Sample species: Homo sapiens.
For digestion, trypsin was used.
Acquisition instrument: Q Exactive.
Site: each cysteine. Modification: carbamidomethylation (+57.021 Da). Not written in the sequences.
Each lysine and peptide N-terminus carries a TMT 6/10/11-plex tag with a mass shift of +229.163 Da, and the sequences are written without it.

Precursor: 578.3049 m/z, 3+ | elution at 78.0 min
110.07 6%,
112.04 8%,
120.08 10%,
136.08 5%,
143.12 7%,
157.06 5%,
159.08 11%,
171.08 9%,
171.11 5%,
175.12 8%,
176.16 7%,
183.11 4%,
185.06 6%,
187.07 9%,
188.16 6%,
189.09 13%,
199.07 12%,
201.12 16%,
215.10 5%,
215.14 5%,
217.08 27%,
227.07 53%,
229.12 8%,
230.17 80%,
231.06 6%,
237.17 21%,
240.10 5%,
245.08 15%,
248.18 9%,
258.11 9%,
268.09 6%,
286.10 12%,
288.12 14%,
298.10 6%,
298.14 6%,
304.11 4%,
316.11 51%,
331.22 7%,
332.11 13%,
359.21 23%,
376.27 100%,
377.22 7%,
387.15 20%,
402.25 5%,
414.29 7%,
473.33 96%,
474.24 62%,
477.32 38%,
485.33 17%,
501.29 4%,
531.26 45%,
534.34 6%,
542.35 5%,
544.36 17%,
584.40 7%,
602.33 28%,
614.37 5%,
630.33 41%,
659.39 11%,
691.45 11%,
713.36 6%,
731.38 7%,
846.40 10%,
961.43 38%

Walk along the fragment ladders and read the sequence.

The precursor at m/z 578.3049 with charge 3+ has a neutral mass of 1731.893 Da.

From a start of water plus a proton (19.018), the y ions read from the C-terminal end:
y1 376.27: +357.25 = K(+229.16)
y2 473.33: +97.06 = P
y3 544.36: +71.03 = A
y4 659.39: +115.03 = D
Step from the last y ion to MH+: 1073.51 = unidentified residues

b ladder as read from the N-terminus, with a proton (1.007) as the base:
b1 359.21: +358.20 = E with the terminal +229.16
b2 474.24: +115.03 = a mass that would fit D
b3 531.26: +57.02 = G
b4 630.33: +99.07 = V
b5 731.38: +101.05 = T
b6 846.40: +115.02 = D
b7 961.43: +115.03 = D

Given the precursor mass, the b ion at 961.43 and the y ion at 659.39 break bonds that are 113.09 apart: L/I

So far the sequence reads E<115.03>GVTDDLDAPK, with masses in place of the unread parts. Mass does not tell L from I, so L stands for either.

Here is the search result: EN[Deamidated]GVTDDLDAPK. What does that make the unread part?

115.03: N[Deamidated], 115.027 by calculation
The whole peptide comes to 1731.893 Da, against 1731.893 measured.

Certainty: 0.99
Assigned peaks: 376.27 = y1+, 473.33 = y2+, 230.17 = tag ion, 474.24 = b2+, 531.26 = b3+, 630.33 = b4+, 961.43 = b7+, 602.33 = a4+, 217.08 = TD internal, 359.21 = b1+, 237.17 = y2++, 544.36 = y3+, 201.12 = VT internal, 189.09 = TD-CO internal, 332.11 = TDD internal, 199.07 = TD-H2O internal, 659.39 = y4+, 159.08 = DA-CO internal, 846.40 = b6+, 187.07 = DA internal, 229.12 = DL internal, 331.22 = a1+, 731.38 = b5+, 713.36 = b5-H2O+, 231.06 = DD internal, 183.11 = VT-H2O internal